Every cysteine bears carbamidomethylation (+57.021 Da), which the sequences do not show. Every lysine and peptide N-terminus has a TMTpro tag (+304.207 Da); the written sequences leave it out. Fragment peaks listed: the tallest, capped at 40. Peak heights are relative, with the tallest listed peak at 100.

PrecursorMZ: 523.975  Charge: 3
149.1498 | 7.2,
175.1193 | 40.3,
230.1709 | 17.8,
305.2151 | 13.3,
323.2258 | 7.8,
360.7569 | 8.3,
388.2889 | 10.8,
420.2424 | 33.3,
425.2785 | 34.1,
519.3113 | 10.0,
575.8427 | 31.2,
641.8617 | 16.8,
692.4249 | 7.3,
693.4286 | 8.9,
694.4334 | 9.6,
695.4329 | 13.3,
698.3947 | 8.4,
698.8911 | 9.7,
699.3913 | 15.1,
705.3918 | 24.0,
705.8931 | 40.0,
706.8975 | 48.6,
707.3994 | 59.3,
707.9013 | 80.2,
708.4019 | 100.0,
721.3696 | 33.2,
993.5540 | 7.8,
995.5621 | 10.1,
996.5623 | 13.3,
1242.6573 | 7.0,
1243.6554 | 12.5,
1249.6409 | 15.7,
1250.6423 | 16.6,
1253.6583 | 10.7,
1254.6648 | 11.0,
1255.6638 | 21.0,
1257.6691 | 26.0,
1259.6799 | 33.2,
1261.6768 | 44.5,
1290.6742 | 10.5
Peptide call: DVSDEKLR, probability 0.99
PTMs: only the fixed ones
Formula: C55[13C]14H118N14[15N]4O22
Calculated mass: 1568.9019 Da
Explained intensity: 24%
Cleavages seen: 6 of 7
From protein: Citrate synthase, mitochondrial (Cs, Q9CZU6)
Neutral mass: 1568.903 Da
Order not shown by the fragments: S3-D4
Peak assignments:
ion	m/z
y1 +R	175.1193
y3++ +KL	360.7569
y4++ +E	425.2785
y7++ +VSD	575.8427
b1 +D	420.2424
b2 +V	519.3113
b4 +SD	721.3696
b6++ +EK	641.8617
whole tag	305.2151

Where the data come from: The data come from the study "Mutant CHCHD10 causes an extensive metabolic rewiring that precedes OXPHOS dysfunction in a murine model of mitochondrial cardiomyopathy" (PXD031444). Source organism: Mus musculus. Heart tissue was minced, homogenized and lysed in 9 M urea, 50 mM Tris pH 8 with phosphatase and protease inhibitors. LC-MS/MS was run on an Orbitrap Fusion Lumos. The sample: material: heart. The digesting enzyme was trypsin. Precursors were fragmented using HCD; instrument: Orbitrap Fusion Lumos.